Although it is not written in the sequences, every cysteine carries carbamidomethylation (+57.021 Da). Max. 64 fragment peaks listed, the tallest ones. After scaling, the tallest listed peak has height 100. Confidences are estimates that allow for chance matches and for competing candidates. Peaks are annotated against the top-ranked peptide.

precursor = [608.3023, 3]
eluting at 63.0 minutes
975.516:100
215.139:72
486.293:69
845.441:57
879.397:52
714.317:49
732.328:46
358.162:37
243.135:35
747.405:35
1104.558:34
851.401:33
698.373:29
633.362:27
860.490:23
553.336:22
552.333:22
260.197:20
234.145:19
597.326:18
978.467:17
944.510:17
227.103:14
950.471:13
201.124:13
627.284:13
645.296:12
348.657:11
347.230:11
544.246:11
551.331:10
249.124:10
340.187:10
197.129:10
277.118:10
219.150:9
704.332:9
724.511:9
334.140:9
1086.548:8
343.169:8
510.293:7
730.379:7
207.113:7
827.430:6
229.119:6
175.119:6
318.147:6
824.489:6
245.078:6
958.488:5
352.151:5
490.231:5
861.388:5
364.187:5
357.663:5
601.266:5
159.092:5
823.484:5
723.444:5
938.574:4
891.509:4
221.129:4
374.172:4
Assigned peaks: y7 at 845.441; b9 at 879.397; b8-H2O at 714.317; b8 at 732.328; a9 at 851.401; y6 at 698.373; y2 at 234.145; y5 at 597.326; b10 at 978.467; y8 at 944.510; a10 at 950.471; b7-H2O at 627.284; b7 at 645.296; y3 at 347.230; b6 at 544.246; a8 at 704.332; internal TSY-H2O at 334.140; b3 at 343.169; y4 at 510.293; y7-H2O at 827.430; internal TSY at 352.151; b9-H2O at 861.388; internal SYL at 364.187; b8-H2O^2 at 357.663
Sequence: RADGSGTSFVFTSYLSK
P(correct): 0.99
Also possible: -
Mods: none | Formula: C81H123N21O27 | Calculated monoisotopic mass: 1821.8897 Da | Matched intensity: 39% | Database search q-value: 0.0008 | Residues the ladder does not order: R1-D3, G4-G6, S16-K17

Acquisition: Protease for the digest: trypsin. The instrument was Orbitrap Exploris 480, and the fragmentation method was HCD.